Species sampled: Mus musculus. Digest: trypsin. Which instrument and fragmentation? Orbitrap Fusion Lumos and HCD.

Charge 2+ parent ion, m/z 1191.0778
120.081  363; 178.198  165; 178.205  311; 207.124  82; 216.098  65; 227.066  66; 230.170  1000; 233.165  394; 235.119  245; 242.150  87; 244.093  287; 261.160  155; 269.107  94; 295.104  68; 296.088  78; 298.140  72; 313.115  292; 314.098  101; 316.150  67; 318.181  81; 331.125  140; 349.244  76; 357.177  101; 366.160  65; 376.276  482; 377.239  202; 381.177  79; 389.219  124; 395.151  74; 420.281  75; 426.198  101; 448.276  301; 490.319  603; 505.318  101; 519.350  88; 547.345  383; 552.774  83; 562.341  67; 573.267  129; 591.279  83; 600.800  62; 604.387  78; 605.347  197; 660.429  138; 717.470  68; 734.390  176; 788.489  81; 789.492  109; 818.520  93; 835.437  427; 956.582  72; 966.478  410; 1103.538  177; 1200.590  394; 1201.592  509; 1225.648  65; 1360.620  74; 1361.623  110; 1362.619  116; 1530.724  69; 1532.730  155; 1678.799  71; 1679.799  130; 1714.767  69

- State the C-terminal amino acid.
  Lysine, symbol K.

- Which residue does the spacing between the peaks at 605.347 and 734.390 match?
  The two peaks differ by 129.043; this matches glutamate (E), residue mass 129.043.

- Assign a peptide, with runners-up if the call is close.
  #1 FIQDSIFGLC[+57.0215]PHMTEDNK[+229.1629]: 0.99

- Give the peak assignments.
    230.170 intact tag
  490.319 y2+
  1201.592 y8+ isotope
  376.276 y1+
  835.437 y5+
  966.478 y6+
  1200.590 y8+
  233.165 a2+
  120.081 imm. F
  313.115 int. QDS-H2O
  605.347 y3+
  1103.538 y7+
  734.390 y4+
  261.160 b2+
  331.125 int. QDS
  573.267 b5-H2O+
  389.219 b3+
  1362.619 y9+ 2nd isotope
  1361.623 y9+ isotope
  357.177 int. IQD
  591.279 b5+
  318.181 int. IFG
  1360.620 y9+
  395.151 int. C[+57.0215]PH
  298.140 int. DSI-H2O
  1530.724 y11+
  316.150 int. DSI
  366.160 int. PHM

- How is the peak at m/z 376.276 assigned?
  The peak at m/z 376.276 comes from y1+, that is, the last residue (K), charge 1+.